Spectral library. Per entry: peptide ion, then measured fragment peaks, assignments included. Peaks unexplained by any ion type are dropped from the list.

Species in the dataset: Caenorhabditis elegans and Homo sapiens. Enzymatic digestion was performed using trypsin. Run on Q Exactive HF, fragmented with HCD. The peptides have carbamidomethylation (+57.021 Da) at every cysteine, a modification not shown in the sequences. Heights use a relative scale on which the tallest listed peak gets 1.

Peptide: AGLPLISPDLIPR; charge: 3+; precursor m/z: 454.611
- 101.07 0.06 a2
- 129.07 0.08 b2
- 157.10 0.13 int. SP-28
- 175.12 0.33 y1
- 183.15 0.90 int. LP-28
- 185.09 0.20 int. SP
- 199.18 0.09 int. LI-28
- 201.12 0.11 int. IS
- 211.14 1.00 int. LP
- 213.09 0.42 int. PD
- 227.17 0.06 int. LI
- 229.12 0.06 int. DL
- 242.15 0.18 b3
- 255.14 0.32 y2-17
- 268.17 0.08 int. GLP
- 272.17 0.79 y2
- 298.18 0.06 int. ISP
- 300.12 0.11 int. SPD
- 311.21 0.08 a4
- 324.23 0.17 int. LPL
- 326.17 0.28 int. PDL
- 339.20 0.24 b4
- 355.71 0.65 y6^2
- 385.26 0.34 y3
- 399.23 0.08 y7^2
- 411.26 0.13 int. PLIS
- 424.29 0.25 a5
- 452.29 0.34 b5
- 498.34 0.92 y4
- 613.37 0.68 y5
- 623.34 0.07 int. PLISPD
- 710.42 0.56 y6
- 797.45 0.30 y7
- 910.54 0.19 y8
- 1023.61 0.10 y9
Confidence: 0.99

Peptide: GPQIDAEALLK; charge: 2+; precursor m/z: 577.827
- 84.05 0.23 imm E-18
- 84.08 0.29 imm K-17
- 86.10 0.54 imm L/I
- 88.04 0.13 imm D
- 101.07 1.00 imm Q
- 127.09 0.68 a2
- 129.10 0.48 y1-18
- 130.09 0.32 y1-17
- 147.11 0.59 y1
- 155.08 0.47 b2
- 255.14 0.06 a3
- 260.20 0.22 y2
- 265.13 0.05 b3-18
- 272.13 0.09 int. AEA
- 283.14 0.34 b3
- 316.11 0.10 int. DAE
- 373.28 0.13 y3
- 385.21 0.05 int. AEAL
- 387.15 0.29 int. DAEA
- 444.32 0.15 y4
- 549.31 0.07 y10^2
- 573.36 0.08 y5
- 644.40 0.17 y6
- 759.43 0.39 y7
- 872.51 0.30 y8
- 983.55 0.14 y9-17
- 1000.57 0.09 y9
Confidence: 0.99

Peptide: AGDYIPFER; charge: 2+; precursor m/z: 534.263
- 84.05 0.12 imm E-18
- 86.10 0.82 imm L/I
- 101.07 0.10 a2
- 102.06 0.14 imm E
- 112.09 0.04 imm R-17
- 120.08 0.36 imm F
- 129.07 0.16 b2
- 136.08 0.57 imm Y
- 158.09 0.05 y1-17
- 175.12 0.35 y1
- 183.15 0.10 int. IP-28
- 211.14 0.07 int. IP
- 217.13 0.06 int. PF-28
- 244.09 0.46 b3
- 245.13 0.07 int. PF
- 251.10 0.10 int. DY-28
- 274.64 0.05 y4^2
- 279.10 0.06 int. DY
- 336.12 0.05 int. GDY
- 374.17 0.04 int. PFE
- 379.16 0.27 a4
- 407.15 0.07 b4
- 451.23 0.04 y3
- 531.26 0.12 y4-17
- 548.28 1.00 y4
- 661.37 0.16 y5
- 824.44 0.07 y6
Confidence: 0.99

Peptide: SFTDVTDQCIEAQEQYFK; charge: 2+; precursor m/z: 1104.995
- 187.11 0.13 int. DV-28
- 201.12 0.13 int. VT
- 207.11 1.00 a2
- 215.10 0.10 int. DV
- 217.08 0.31 int. TD
- 235.11 0.81 b2
- 258.11 0.12 int. QE
- 294.18 0.35 y2
- 298.14 0.09 int. TDV-18
- 316.15 0.23 int. TDV
- 318.14 0.15 b3-18
- 336.16 0.21 b3
- 345.14 0.11 int. TDQ
- 364.15 0.13 int. FTD
- 386.17 0.10 int. QEQ
- 403.16 0.14 int. CIE
- 404.12 0.09 int. DQC
- 417.20 0.12 int. TDVT
- 433.17 0.38 b4-18
- 451.18 0.66 b4
- 457.25 0.29 y3
- 522.26 0.17 a5
- 532.24 0.20 b5-18
- 550.25 0.22 b5
- 568.27 0.14 y4-17
- 585.31 0.29 y4
- 633.29 0.08 b6-18
- 651.30 0.09 b6
- 714.35 0.39 y5
- 825.39 0.11 y6-17
- 842.40 0.26 y6
- 894.38 0.08 b8
- 913.44 0.53 y7
- 1024.48 0.08 y8-18
- 1042.48 0.54 y8
- 1155.57 0.28 y9
- 1315.61 0.38 y10
- 1426.63 0.23 y11-17
- 1443.66 0.18 y11
- 1558.69 0.32 y12
- 1642.70 0.08 y13-17
- 1659.74 0.51 y13
Confidence: 0.99

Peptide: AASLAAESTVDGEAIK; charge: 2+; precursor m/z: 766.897
- 115.09 0.25 a2
- 129.10 0.22 y1-18
- 130.09 0.16 y1-17
- 143.08 0.60 b2
- 147.11 0.40 y1
- 157.13 0.10 int. LA-28
- 173.13 0.38 int. SL-28
- 185.13 0.16 int. LA
- 201.12 0.41 int. SL
- 212.10 0.64 b3-18
- 230.11 0.78 b3
- 254.15 0.28 int. ASL-18
- 256.16 0.15 int. LAA
- 258.11 0.11 int. GEA
- 260.20 0.16 y2
- 272.12 0.15 int. AAE
- 272.16 0.39 int. ASL
- 315.20 0.30 a4
- 325.19 0.82 b4-18
- 331.23 0.32 y3
- 343.20 0.51 b4
- 373.14 0.14 int. DGEA
- 386.24 0.18 a5
- 396.22 0.45 b5-18
- 414.24 0.24 b5
- 467.26 0.13 b6-18
- 517.30 0.60 y5
- 632.33 0.37 y6
- 731.40 0.23 y7
- 832.45 0.24 y8
- 919.48 0.85 y9
- 1030.50 0.12 y10-18
- 1048.52 0.60 y10
- 1119.56 1.00 y11
- 1190.59 0.75 y12
Confidence: 0.99